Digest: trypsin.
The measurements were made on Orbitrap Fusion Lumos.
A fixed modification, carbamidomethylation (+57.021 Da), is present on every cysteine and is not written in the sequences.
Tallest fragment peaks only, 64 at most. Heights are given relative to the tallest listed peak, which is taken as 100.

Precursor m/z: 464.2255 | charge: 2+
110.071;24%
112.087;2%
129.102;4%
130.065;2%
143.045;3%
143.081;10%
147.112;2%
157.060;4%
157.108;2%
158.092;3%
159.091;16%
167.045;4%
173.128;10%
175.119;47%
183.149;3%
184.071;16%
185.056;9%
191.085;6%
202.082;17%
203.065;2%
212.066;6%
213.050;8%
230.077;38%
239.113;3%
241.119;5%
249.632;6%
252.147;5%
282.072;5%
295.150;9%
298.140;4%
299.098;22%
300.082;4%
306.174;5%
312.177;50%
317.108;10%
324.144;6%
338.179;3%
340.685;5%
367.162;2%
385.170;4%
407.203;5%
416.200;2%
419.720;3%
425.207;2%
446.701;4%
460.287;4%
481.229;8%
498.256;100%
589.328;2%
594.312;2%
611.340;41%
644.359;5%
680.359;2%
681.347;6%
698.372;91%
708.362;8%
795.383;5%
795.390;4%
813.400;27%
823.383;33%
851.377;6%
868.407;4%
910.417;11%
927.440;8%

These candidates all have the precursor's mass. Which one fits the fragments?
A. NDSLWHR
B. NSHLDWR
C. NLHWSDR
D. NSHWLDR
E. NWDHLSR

NDSLWHR, candidate A. Matched fragment ions of the b and y series: 10 for A, 4 for B, 3 for C, 4 for D and 3 for E.

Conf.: secure, 99%
Peak identities: 175.12 [y(1)] | 312.18 [y(2)] | 498.26 [y(3)] | 611.34 [y(4)] | 306.17 [y(4) 2+] | 698.37 [y(5)] | 813.40 [y(6)] | 407.20 [y(6) 2+] | 230.08 [b(2)] | 317.11 [b(3)] | 157.11 [y(1)-H2O] | 158.09 [y(1)-NH3] | 295.15 [y(2)-NH3] | 481.23 [y(3)-NH3] | 594.31 [y(4)-NH3] | 680.36 [y(5)-H2O] | 681.35 [y(5)-NH3] | 340.69 [y(5)-H2O 2+] | 795.39 [y(6)-H2O] | 212.07 [b(2)-H2O] | 213.05 [b(2)-NH3] | 299.10 [b(3)-H2O] | 300.08 [b(3)-NH3] | 202.08 [a(2)] | 927.44 [parent] | 185.06 [DS-H2O internal] | 203.07 [DS internal] | 324.14 [WH internal] | 110.07 [imm H] | 112.09 [imm R-NH3] | 159.09 [imm W]